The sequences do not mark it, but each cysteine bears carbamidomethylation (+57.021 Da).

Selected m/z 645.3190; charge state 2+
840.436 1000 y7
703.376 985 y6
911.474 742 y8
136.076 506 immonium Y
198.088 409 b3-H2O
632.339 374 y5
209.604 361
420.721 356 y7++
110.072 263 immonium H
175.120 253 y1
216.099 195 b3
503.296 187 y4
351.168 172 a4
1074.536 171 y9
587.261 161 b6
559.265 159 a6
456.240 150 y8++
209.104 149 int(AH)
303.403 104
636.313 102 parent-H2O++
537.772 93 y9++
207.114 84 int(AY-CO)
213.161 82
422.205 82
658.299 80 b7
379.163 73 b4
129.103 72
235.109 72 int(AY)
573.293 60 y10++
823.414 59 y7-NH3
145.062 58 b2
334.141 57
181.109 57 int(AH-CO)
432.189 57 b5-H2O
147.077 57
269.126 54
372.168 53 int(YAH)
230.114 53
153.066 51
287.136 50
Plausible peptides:
1) GSAYAHAENTLR [99%]
Elemental formula: C54H84N18O19 | Precursor error: +5.8 ppm | Intensity explained: 87% | Bonds covered: 8 of 11 | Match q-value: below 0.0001 | Organism: Drosophila melanogaster | Neutral mass: 1288.623 Da

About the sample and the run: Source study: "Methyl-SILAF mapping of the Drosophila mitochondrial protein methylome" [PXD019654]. Sample organism: Drosophila melanogaster. Larvae grown on holidic food with light or isotope-labelled serine; total larval proteins reduced, alkylated, trypsin-digested, desalted on C18; LC-MS/MS on Q Exactive HF. Cleaved with trypsin. Tandem mass spectra were obtained by HCD.